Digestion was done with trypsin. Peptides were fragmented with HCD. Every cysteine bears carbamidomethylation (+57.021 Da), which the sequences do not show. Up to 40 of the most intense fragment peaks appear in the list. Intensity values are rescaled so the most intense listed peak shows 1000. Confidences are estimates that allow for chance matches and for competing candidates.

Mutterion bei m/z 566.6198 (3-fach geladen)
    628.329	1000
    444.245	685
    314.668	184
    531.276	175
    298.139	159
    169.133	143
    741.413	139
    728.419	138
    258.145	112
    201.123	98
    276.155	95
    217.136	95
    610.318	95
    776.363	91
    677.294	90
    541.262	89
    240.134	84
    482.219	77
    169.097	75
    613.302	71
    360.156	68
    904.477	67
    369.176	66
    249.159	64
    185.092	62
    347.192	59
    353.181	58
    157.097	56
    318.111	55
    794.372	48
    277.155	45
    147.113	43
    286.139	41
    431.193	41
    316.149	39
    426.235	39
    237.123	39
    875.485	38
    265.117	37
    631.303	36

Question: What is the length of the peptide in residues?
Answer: Residue count: 15.

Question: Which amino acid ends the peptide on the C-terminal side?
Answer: Lysine, symbol K.

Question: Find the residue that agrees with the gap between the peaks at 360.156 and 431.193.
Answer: The gap is 71.037, which matches alanine (A), residue mass 71.037.

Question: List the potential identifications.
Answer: LMDAVTYYLPSPAEK
Match probability: 99%

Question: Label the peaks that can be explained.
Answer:
y1+: 147.113
y2+: 276.155
y3+: 347.192
y4+: 444.245
y5+: 531.276
y6+: 628.329
y6++: 314.668
y7+: 741.413
y8+: 904.477
b3+: 360.156
b4+: 431.193
b7+: 794.372
y2-H2O+: 258.145
y4-H2O+: 426.235
y6-H2O+: 610.318
b6-H2O+: 613.302
b7-H2O+: 776.363
a2+: 217.136
internal PS-CO: 157.097
internal PA: 169.097
internal PS: 185.092
internal VT: 201.123
internal TY-CO: 237.123
internal YL-CO: 249.159
internal TY: 265.117
internal YL: 277.155
internal DAV: 286.139
internal PAE: 298.139
internal MDA: 318.111
internal PSPA: 353.181
internal TYYL: 541.262

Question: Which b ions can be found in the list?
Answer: b3, b4 and b7.

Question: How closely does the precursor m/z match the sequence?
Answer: Error -0.4 ppm vs. calculated m/z 566.6200.